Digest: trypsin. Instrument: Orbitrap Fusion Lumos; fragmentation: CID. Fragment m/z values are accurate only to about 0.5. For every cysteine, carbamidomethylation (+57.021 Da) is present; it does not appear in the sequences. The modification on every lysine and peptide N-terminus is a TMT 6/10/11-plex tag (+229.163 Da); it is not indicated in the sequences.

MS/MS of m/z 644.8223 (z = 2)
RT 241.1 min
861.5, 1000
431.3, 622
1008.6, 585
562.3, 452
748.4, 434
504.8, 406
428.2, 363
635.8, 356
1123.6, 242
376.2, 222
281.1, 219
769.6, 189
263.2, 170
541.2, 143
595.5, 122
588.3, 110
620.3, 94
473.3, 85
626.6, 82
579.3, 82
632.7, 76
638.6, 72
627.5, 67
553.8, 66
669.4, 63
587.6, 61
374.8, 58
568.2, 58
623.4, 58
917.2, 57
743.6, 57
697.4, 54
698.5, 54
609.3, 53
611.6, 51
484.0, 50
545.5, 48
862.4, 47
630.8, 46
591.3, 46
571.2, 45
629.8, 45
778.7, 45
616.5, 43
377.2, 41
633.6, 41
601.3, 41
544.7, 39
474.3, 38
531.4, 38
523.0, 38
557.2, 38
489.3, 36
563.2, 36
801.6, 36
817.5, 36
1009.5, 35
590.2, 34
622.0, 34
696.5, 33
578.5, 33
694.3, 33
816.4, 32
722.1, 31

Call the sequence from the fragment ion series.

A neutral mass of 1287.630 Da follows from the precursor at m/z 644.8223 with charge 2+.

y fragments, read from the C-terminus, starting with one water and one proton (19.018):
y2 281.1: +262.1 = a gap (could be D + F, or D + M(+15.99), or M + M, or V + Y, in either order)
y3 428.2: +147.1 = F
y4 541.2: +113.0 = L/I
y5 669.4: +128.2 = Q
y6 816.4: +147.0 = F
How far from the last y ion to MH+? 472.2 = a gap (could be D + Q, or E + N, or G + W, or R + S, after taking off the terminal +229.16, in either order)

Series: b; read from: N-terminus; start: a proton (1.007):
b2 473.3: +472.3 = a gap (could be D + Q, or E + N, or G + W, or R + S, after taking off the terminal +229.16, in either order)
b3 620.3: +147.0 = F
b4 748.4: +128.1 = Q
b5 861.5: +113.1 = L/I
b6 1008.6: +147.1 = F
b7 1123.6: +115.0 = D
From the end of the b ladder to the whole peptide (MH+, less water): 147.0 = F

Together the steps give (472.3 Da)FQLFDF, with each open stretch written as its mass. Any L could be I.

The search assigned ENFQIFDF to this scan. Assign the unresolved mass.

(tmt)-EN accounts for the 472.3 gap (calc. 472.248).
Its calculated mass is 1287.634 Da, and the precursor gives 1287.630.

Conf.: 99%
Identified fragments: y2 at 281.1; y3 at 428.2; y4 at 541.2; y5 at 669.4; y6 at 816.4; b2 at 473.3; b3 at 620.3; b4 at 748.4; b5 at 861.5; b6 at 1008.6; b7 at 1123.6; y2-H2O at 263.2; p-H2O 2+ at 635.8; b5 M+1 at 862.4; b6 M+1 at 1009.5